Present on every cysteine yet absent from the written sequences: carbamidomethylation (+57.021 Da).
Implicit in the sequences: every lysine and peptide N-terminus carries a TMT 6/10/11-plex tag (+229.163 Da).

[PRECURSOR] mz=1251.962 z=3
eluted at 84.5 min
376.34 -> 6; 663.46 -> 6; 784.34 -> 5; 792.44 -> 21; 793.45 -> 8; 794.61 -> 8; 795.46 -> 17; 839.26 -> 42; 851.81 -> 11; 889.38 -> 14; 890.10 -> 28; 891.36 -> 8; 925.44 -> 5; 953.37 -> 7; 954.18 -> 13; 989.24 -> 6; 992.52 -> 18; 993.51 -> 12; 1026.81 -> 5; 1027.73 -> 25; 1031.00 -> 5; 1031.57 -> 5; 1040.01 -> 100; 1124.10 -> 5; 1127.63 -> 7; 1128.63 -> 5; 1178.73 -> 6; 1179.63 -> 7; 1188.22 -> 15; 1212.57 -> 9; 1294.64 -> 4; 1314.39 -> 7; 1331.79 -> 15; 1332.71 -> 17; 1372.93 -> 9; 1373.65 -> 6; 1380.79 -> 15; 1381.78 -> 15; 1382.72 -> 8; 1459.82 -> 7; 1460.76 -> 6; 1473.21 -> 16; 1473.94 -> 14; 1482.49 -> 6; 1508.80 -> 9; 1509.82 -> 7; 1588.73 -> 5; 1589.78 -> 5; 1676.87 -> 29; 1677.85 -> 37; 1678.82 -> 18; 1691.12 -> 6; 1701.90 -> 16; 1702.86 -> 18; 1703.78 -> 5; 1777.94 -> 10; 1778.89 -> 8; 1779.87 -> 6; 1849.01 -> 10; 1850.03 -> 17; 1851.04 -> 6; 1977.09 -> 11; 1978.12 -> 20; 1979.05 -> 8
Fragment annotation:
376.34: y1 +K
663.46: y4 +ESA
792.44: y5 +E
992.52: y7 +TV
1380.79: y11
1508.80: y13 +GA
1676.87: y15 +PA
839.26: y15 2+
1777.94: y16 +T
889.38: y16 2+
953.37: y17 2+ +Q
1212.57: y21 2+
1314.39: y23 2+ +GF
784.34: b5
1127.63: b8 +DLD
1331.79: b10 +GF
1459.82: b11 +Q
1588.73: b12 +E
1701.90: b13 +L
1849.01: b14 +F
1977.09: b15 +Q
989.24: b15 2+
1040.01: b16 2+ +T
1381.78: b24 2+
1372.93: b24-H2O 2+
1473.21: b26-H2O 2+ or b26-NH3 2+
793.45: y5 isotope
993.51: y7 isotope
1128.63: b8 isotope
1460.76: b11 isotope
1509.82: y13 isotope
1589.78: b12 isotope
1677.85: y15 isotope
1702.86: b13 isotope
1778.89: y16 isotope
Best match: SQPLEDLDGFQELFQTPAGASDSVTVEESAK
Estimated confidence: 0.99
Formula: C158[13C]8H259N37[15N]2O59; Monoisotopic mass: 3752.8674 Da; Share of listed intensity explained: 63%; Backbone bonds with an ion: 15 of 30; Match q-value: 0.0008; Stretches of unproven order: S1-E5, D6-D8, G9-F10, P17-A18, G19-A20, S21-V24, T25-V26, E28-A30

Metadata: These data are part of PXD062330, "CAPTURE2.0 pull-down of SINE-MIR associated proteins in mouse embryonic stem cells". This one is from Mus musculus. The study asks which proteins associate with MIR (a SINE transposable element family) in mouse embryonic stem cells. Cell lines expressing biotinylated dCas9 with MIR-targeting sgRNAs were used for CAPTURE2.0 biotin pull-down, and the captured proteins were quantified by TMT-labelled mass spectrometry, with the conditions multiplexed in one run. Experimental condition: strain: embryonic stem cells; material: cells; extract: CAPTURE2.0 biotin pull-down (biotinylated dCas9 with MIR-targeting sgRNAs). Digestion enzyme: trypsin. Acquisition: CID on Orbitrap Eclipse. Fragment masses are of low resolution, good to about 0.5 m/z.